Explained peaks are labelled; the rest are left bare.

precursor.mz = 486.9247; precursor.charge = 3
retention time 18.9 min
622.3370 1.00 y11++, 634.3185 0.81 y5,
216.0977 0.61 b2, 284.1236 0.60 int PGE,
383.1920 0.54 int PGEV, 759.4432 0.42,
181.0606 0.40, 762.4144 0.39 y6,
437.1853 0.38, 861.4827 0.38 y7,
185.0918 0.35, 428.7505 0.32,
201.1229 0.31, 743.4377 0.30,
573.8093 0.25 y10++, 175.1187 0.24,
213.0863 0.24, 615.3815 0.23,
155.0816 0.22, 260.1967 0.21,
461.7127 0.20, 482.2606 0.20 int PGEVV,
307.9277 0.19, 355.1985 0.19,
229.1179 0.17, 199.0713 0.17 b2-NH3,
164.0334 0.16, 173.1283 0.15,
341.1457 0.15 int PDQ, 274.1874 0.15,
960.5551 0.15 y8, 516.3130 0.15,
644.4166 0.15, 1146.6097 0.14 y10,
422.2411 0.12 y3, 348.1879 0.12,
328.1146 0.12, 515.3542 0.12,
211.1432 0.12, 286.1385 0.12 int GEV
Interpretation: SQPGEVVKPDQFK (99%)
Elemental formula: C65H103N17O21; Error: +0.6 ppm; Share of listed intensity explained: 50%; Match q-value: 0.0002; Precursor neutral mass: 1457.752 Da; Order not fixed by the main ion series: S1-Q2, G4-E5, P9-D10, Q11-K13

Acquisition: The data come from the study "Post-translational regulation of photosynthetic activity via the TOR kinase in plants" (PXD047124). The origin of the sample is Nicotiana benthamiana. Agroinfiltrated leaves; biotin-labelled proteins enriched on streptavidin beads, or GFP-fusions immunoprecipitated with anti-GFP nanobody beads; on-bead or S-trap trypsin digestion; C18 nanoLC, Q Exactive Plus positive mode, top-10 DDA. Conditions of this sample: material: leaf; treatment: biotin labelling; time: 2 h; extract: streptavidin enrichment of biotinylated proteins. The digest was prepared with trypsin. How were the ions fragmented? By HCD.